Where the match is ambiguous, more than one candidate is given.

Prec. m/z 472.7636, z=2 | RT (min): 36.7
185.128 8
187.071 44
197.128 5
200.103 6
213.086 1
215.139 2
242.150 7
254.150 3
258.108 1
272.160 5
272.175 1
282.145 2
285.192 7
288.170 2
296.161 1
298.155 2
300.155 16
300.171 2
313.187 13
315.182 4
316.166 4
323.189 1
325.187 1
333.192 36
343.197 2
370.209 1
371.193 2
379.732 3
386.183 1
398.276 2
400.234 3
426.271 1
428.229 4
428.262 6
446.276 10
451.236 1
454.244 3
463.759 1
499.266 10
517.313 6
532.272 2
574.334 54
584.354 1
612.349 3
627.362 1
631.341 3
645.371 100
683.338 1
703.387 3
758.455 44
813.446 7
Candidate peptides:
1. GEIAGALWK (confidence 0.99)
Modifications: none
Calculated mass: 943.5127 Da
Intensity explained: 83%
Species: Chaetomium thermophilum
Measured neutral mass: 943.513 Da
Order not fixed by the main ion series: G1-E2, W8-K9
Fragment annotation:
- y6+, 645.371
- y5+, 574.334
- y7+, 758.455
- b2+, 187.071
- y2+, 333.192
- b3+, 300.155
- IAGA internal, 313.187
- y3+, 446.276
- IA internal, 185.128
- IAG internal, 242.150
- y4+, 517.313
- AGA internal, 200.103
- a3+, 272.160
- y2-NH3+, 316.166
- GALW internal, 428.229
- y2-H2O+, 315.182
- y7++, 379.732
- LW internal, 300.171
- b4+, 371.193
- a4+, 343.197
- b3-H2O+, 282.145
- LW-CO internal, 272.175
- p-H2O++, 463.759
- y6++, 323.189

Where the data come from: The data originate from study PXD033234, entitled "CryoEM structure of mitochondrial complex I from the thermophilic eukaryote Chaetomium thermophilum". Material from Thermochaetoides thermophila was analysed. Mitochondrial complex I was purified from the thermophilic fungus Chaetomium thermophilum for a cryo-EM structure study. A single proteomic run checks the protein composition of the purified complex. Recorded for this sample: material: purified mitochondrial complex I. Digest: trypsin. Instrument used: Orbitrap Fusion Lumos. Fragmentation used: HCD.